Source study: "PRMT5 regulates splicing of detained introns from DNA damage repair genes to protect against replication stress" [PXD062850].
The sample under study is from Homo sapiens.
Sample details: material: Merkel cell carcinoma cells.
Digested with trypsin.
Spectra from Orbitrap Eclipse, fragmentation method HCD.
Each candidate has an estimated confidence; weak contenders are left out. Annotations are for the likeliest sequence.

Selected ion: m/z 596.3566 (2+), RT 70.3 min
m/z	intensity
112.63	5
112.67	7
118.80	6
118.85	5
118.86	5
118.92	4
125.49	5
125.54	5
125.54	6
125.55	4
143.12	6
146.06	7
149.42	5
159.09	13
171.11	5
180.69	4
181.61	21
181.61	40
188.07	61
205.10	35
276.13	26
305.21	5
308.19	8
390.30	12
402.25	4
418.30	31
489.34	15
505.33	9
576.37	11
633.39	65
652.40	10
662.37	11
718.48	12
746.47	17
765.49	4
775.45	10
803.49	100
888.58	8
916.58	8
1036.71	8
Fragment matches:
- y1, 205.10
- y2, 276.13
- b1, 418.30
- b2, 489.34
- b3, 576.37
- b4, 633.39
- b5, 746.47
- b6, 803.49
- b7, 916.58
- a1, 390.30
- a5, 718.48
- a7, 888.58
- internal GL-CO, 143.12
- internal GL, 171.11
- immonium W, 159.09
- whole tag, 305.21
Top candidate: (tmtpro)-IASGLGLAW
Estimated confidence: 99%
PTMs: a TMTpro tag on the N-terminus
Elemental formula: C50[13C]7H91N11[15N]2O14
Theoretical neutral mass: 1190.6984 Da
Precursor error: +0.2 ppm
Backbone bonds with an ion: 8 of 8
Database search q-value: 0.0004
Source protein: Glutathione S-transferase 3, mitochondrial (MGST3, O14880)
Location: 85-93
Protein's organism: Homo sapiens
Measured neutral mass: 1190.699 Da
Specificity: one end was not made by the enzyme